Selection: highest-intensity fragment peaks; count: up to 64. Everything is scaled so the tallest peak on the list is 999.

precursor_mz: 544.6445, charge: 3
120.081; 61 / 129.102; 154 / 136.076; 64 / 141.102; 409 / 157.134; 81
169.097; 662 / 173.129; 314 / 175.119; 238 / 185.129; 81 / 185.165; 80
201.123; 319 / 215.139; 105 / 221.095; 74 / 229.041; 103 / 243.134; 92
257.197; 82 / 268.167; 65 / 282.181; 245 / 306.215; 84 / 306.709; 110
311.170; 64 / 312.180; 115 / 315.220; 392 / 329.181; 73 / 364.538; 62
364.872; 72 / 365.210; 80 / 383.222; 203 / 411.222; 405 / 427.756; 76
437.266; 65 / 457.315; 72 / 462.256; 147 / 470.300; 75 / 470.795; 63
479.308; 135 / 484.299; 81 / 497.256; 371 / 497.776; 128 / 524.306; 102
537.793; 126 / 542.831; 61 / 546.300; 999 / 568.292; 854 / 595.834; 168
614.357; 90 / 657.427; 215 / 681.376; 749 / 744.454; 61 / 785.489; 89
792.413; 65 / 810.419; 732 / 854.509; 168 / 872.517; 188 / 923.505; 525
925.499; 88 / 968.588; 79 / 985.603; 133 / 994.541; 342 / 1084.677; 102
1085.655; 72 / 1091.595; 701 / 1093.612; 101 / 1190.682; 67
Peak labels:
175.119,y_1
312.180,y_2
497.256,y_4
568.292,y_5
681.376,y_6
810.419,y_7
923.505,y_8
462.256,y_8++
994.541,y_9
497.776,y_9++
1091.595,y_10
546.300,y_10++
595.834,y_11++
329.181,b_3
792.413,y_7-H2O
537.793,y_10-NH3++
311.170,b_3-H2O
524.306,b_5-NH3
141.102,internal PA-CO
157.134,internal AL-CO
169.097,internal PA
173.129,internal SI-CO
185.129,internal AL
201.123,internal SI
215.139,internal LE-CO
243.134,internal LE
268.167,internal VPA
282.181,internal PAL
411.222,internal PALE
Putative peptide: IQSIVPALEIANAHR
Confidence: 0.90
Precursor error: -2.3 ppm | Matched intensity: 71% | Cleavages seen: 11 of 14

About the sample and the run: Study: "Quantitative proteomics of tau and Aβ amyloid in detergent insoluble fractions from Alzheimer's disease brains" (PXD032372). The sample material stems from Homo sapiens. Sample conditions: material: frontal cortex; clinical group: Alzheimer's disease. Proteins were digested with Lys-N. Measured on Orbitrap Eclipse (HCD).